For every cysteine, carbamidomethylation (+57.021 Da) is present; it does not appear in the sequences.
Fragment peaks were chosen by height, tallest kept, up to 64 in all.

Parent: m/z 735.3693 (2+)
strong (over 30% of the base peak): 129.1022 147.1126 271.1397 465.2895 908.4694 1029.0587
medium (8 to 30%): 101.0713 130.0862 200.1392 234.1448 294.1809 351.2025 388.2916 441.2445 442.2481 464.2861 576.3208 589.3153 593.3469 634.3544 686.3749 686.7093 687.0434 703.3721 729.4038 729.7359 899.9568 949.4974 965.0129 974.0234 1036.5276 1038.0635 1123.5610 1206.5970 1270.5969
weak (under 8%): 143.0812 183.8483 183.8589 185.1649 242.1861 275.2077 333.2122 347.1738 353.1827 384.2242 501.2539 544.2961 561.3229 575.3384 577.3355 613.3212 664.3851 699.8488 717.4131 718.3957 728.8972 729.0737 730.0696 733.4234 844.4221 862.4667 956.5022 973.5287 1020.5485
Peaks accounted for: y(1) +K (147.1126), y(2) +S (234.1448), y(3) +V (333.2122), y(5) +PF (577.3355), y(6) +G (634.3544), y(7) +V (733.4234), y(8) +E (862.4667), y(9) +S (949.4974), y(10) +S (1036.5276), y(11) +S (1123.5610), y(12) +M(+15.99) (1270.5969), y(13)^2 +K (699.8488), b(2) +AK (200.1392), b(3) +M(+15.99) (347.1738), y(1)-H2O (129.1022), y(1)-NH3 (130.0862), y(12)-CH4SO (1206.5970), precursor-CH4SO^2 (703.3721)
Leading candidate: AKM(+15.99)SSSEVGPFVSK - very high
Modifications: oxidation on M3
Formula: C63H104N16O22S
Matched intensity: 36%
Bonds covered: 12 of 13
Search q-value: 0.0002
Taxon: Homo sapiens
Measured neutral mass: 1468.724 Da

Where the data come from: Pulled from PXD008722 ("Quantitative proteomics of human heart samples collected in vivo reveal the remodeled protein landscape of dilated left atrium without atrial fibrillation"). Source species: Homo sapiens. Experimental condition: material: right atrium biopsy; clinical group: mitral valve regurgitation; fraction: 11. Protease: trypsin. Which instrument and fragmentation? Q Exactive and HCD.